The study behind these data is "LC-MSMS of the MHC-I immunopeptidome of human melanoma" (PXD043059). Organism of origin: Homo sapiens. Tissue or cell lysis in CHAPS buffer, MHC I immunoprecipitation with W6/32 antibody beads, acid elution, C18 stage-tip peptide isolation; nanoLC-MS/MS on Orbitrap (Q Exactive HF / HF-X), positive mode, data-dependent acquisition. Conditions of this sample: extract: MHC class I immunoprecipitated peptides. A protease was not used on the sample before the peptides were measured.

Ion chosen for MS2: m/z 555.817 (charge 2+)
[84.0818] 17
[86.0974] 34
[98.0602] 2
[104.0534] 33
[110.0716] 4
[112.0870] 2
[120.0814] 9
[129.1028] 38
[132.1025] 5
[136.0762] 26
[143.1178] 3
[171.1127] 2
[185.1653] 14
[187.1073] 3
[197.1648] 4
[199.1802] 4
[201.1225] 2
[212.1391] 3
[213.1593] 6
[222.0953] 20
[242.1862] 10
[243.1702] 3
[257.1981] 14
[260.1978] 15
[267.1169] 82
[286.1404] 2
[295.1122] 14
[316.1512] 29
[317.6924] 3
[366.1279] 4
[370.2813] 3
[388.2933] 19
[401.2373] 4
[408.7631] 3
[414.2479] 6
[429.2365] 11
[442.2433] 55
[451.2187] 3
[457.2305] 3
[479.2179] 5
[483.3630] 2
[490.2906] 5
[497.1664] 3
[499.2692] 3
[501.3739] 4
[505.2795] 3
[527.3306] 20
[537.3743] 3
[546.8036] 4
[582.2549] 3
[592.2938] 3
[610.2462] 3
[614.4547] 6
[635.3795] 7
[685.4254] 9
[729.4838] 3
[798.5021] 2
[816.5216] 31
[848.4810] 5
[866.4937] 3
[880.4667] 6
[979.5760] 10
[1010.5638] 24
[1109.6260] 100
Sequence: MYSDLIKKI
Chance of being right: 99%
Mods: none | Formula: C51H87N11O14S | From protein: CDK2-associated and cullin domain-containing protein 1 (CACUL1, Q86Y37) | Location: 179-187 | Precursor neutral mass: 1109.619 Da | Residues the ladder does not order: none
Assignments:
132.1025	y1
260.1978	y2
388.2933	y3
501.3739	y4
614.4547	y5
729.4838	y6
816.5216	y7
408.7631	y7(2+)
979.5760	y8
490.2906	y8(2+)
295.1122	b2
497.1664	b4
610.2462	b5
242.1862	y2-H2O
243.1702	y2-NH3
370.2813	y3-H2O
483.3630	y4-H2O
798.5021	y7-H2O
267.1169	a2
582.2549	a5
546.8036	parent-H2O(2+)
316.1512	int(SDL)
366.1279	int(YSD)
84.0818	Imm-K-NH3
86.0974	Imm-L/I
104.0534	Imm-M
136.0762	Imm-Y